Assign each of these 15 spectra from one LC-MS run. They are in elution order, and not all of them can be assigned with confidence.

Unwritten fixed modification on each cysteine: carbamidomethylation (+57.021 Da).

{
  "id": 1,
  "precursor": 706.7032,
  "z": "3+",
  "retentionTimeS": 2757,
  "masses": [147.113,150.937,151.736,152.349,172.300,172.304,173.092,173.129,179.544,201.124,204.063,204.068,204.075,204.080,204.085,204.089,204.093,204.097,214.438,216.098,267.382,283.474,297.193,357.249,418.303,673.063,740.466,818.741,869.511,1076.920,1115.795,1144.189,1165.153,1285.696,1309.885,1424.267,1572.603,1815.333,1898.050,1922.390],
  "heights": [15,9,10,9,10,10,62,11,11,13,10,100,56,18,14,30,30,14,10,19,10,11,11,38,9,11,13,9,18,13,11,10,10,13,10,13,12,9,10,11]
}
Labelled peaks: no ion series assigned
Likeliest peptide: not identified

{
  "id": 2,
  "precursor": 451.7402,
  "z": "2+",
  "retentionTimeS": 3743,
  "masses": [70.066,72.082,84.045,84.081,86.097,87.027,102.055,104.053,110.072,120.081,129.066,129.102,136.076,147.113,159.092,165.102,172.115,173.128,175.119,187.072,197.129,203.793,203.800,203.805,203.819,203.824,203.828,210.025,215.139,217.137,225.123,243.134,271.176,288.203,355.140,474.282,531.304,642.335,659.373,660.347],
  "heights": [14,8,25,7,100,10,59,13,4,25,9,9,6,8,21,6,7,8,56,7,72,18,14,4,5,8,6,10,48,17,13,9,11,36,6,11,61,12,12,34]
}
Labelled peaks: 175.119: y1 +R, 288.203: y2 +I, 474.282: y3 +W, 531.304: y4 +G, 660.347: y5 +E, 243.134: b2 +EL, 271.176: y2-NH3, 642.335: y5-H2O, 225.123: b2-H2O, 102.055: a1, 215.139: a2, 187.072: int EG, 84.045: imm. E-H2O, 86.097: imm. L/I, 159.092: imm. W
Likeliest peptide: ELEGWIR (90%)
Chemical formula: C41H63N11O12
Calculated mass: 901.4658 Da
Precursor error: +0.1 ppm
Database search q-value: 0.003

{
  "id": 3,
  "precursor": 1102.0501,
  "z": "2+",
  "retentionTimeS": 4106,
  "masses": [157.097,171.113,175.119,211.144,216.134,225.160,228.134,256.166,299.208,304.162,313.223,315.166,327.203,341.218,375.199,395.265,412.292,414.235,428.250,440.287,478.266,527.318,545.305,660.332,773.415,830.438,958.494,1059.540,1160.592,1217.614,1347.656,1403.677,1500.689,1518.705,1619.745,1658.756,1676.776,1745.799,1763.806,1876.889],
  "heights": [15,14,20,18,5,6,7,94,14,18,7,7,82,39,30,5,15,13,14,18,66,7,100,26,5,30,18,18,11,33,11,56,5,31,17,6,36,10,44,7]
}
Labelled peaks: no ion series assigned
Likeliest peptide: none found

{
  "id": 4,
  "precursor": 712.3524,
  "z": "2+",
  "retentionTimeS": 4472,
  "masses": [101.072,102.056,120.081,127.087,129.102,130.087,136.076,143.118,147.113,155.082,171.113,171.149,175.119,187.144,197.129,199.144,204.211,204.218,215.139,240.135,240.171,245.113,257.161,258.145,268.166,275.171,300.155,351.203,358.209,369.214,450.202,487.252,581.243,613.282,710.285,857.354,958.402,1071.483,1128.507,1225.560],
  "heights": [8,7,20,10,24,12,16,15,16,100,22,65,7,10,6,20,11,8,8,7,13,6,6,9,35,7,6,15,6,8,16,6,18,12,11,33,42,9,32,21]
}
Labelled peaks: no ion series assigned
Likeliest peptide: no confident match

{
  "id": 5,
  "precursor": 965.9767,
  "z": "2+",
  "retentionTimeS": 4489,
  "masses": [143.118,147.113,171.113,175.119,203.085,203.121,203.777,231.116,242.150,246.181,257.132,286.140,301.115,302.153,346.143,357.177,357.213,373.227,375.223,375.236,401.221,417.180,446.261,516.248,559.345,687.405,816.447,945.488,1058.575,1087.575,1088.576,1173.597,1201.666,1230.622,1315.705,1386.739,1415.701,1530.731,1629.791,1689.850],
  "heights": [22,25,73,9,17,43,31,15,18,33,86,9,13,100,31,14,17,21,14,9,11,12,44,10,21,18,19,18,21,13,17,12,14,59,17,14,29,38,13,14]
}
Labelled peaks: no ion series assigned
Likeliest peptide: no confident match

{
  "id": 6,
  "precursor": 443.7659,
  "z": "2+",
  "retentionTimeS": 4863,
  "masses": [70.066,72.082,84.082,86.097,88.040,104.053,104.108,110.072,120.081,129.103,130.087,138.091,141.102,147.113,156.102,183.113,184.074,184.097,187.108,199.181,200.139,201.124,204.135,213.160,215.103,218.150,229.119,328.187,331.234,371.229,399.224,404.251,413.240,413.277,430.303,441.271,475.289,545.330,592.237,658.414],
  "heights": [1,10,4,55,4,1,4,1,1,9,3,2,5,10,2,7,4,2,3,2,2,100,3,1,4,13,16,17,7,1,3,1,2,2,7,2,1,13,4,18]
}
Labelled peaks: 147.113: y1 +K, 218.150: y2 +A, 331.234: y3 +L, 430.303: y4 +V, 545.330: y5 +D, 658.414: y6 +L, 229.119: b2 +DL, 129.103: y1-H2O, 130.087: y1-NH3, 200.139: y2-H2O, 413.277: y4-NH3, 88.040: a1, 201.124: a2, 187.108: int DV-CO, 213.160: int VL, 215.103: int DV, 328.187: int LDV, 399.224: int DVLA, 441.271: int LLDV, 72.082: imm. V, 84.082: imm. K-NH3, 86.097: imm. L/I
Likeliest peptide: DLLDVLAK (95%)
Chemical formula: C40H71N9O13
Calculated mass: 885.5171 Da
Precursor error: +0.1 ppm
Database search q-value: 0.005

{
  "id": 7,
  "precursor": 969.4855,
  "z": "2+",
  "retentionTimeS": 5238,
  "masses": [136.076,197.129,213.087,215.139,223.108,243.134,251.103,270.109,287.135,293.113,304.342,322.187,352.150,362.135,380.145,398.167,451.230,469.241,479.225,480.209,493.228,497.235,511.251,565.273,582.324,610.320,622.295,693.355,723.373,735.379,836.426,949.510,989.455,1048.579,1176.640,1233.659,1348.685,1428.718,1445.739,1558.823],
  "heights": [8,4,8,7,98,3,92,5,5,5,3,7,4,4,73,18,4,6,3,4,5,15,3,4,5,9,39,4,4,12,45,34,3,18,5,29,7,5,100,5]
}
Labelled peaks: 610.320: y10++, 1445.739: y12 +EP, 723.373: y12++, 1558.823: y13 +L, 251.103: b2 +SY, 380.145: b3 +E, 493.228: b4 +L, 1428.718: y12-NH3, 362.135: b3-H2O, 223.108: a2, 352.150: a3, 215.139: int EL-CO, 243.134: int EL, 293.113: int YE, 136.076: imm. Y
Likeliest peptide: SYELEPGQHVRLPCPR (60%)

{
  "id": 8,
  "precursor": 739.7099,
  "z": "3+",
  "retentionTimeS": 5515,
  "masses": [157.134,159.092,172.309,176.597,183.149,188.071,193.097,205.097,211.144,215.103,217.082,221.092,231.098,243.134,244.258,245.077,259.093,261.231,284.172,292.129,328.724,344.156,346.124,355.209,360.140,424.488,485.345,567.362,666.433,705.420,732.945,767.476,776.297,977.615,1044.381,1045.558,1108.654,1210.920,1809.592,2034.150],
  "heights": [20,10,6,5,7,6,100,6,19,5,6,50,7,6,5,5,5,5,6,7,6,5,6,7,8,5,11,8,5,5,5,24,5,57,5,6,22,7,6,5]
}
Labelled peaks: no ion series assigned
Likeliest peptide: no reliable match

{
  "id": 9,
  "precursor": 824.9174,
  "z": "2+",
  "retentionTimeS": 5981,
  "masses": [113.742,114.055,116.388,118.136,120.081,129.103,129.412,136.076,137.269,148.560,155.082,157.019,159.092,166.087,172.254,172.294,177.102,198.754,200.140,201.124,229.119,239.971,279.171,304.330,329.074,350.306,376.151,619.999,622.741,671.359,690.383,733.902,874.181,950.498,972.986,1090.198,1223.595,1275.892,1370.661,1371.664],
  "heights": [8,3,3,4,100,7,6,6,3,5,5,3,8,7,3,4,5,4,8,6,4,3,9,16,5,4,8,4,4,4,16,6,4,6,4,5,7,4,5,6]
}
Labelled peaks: no ion series assigned
Likeliest peptide: unknown

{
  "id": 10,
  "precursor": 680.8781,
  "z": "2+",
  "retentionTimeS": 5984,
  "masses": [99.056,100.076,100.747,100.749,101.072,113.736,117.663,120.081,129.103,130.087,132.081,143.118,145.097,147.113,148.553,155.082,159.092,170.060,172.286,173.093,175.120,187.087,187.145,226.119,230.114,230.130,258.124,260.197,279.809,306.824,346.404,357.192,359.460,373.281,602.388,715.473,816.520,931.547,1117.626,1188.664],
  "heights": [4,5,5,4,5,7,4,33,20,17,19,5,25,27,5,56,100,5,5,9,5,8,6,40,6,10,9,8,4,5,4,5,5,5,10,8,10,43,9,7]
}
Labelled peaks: no ion series assigned
Likeliest peptide: no confident match

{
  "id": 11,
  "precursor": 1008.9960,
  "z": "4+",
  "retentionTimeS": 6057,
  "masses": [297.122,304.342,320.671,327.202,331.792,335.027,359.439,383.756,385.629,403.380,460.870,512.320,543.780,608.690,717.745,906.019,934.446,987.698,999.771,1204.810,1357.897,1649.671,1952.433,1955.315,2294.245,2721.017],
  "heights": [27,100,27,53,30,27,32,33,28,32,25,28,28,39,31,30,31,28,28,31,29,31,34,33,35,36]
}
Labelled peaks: no ion series assigned
Likeliest peptide: no reliable match

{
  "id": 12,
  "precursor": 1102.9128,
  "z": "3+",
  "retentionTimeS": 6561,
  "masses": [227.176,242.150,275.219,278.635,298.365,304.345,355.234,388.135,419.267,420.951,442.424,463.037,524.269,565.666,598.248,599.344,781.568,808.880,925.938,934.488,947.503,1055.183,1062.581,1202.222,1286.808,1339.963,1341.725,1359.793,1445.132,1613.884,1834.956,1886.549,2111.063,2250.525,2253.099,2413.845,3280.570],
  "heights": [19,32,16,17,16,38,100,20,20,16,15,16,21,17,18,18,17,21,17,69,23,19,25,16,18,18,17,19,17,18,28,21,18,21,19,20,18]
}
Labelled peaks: 524.269: y4, 934.488: y8, 1062.581: y9 +K, 1359.793: y12 +IAI, 1834.956: y16, 227.176: b2 +IL, 355.234: b3 +Q, 388.135: int EEE
Likeliest peptide: ILQLEEEYIQNVCSDIIAIKPDVVFTEK (90%)
Chemical formula: C149H240N34O48S
Calculated mass: 3305.7105 Da
Precursor error: +1.8 ppm
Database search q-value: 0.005

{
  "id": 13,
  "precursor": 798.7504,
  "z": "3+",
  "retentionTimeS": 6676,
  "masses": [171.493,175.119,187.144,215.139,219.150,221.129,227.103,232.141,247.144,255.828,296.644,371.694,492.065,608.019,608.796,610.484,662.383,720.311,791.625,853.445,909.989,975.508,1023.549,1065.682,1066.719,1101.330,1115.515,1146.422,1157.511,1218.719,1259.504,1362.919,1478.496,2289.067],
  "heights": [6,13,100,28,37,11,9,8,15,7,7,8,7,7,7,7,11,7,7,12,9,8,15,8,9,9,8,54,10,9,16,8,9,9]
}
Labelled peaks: no ion series assigned
Likeliest peptide: no reliable match

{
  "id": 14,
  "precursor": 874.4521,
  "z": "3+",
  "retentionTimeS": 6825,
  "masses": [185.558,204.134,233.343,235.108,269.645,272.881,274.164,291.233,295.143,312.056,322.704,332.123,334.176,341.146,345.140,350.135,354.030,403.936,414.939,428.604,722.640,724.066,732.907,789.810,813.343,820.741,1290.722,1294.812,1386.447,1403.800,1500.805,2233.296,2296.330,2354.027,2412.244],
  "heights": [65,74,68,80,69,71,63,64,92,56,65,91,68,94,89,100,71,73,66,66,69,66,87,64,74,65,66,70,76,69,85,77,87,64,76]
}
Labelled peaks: 204.134: y2 +GK, 1290.722: y11, 1403.800: y12 +L, 235.108: b2 +FS, 350.135: b3 +D, 332.123: b3-H2O
Likeliest peptide: FSDAASIPENWLTAYQLLHFLGK (60%)

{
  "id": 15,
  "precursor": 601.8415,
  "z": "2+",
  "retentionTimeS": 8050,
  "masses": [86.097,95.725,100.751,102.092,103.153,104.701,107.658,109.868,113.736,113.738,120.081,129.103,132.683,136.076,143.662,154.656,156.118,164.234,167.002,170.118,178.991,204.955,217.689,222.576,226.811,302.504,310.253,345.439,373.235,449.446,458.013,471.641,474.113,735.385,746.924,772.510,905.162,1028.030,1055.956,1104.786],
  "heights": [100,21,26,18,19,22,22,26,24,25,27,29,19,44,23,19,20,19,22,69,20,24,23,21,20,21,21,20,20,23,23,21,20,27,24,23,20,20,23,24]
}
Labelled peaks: 735.385: y6, 129.103: y1-H2O, 86.097: imm. L/I
Likeliest peptide: KKPNAMWLSK (45%)

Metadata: Proteolysis was carried out with trypsin. Run on Q Exactive.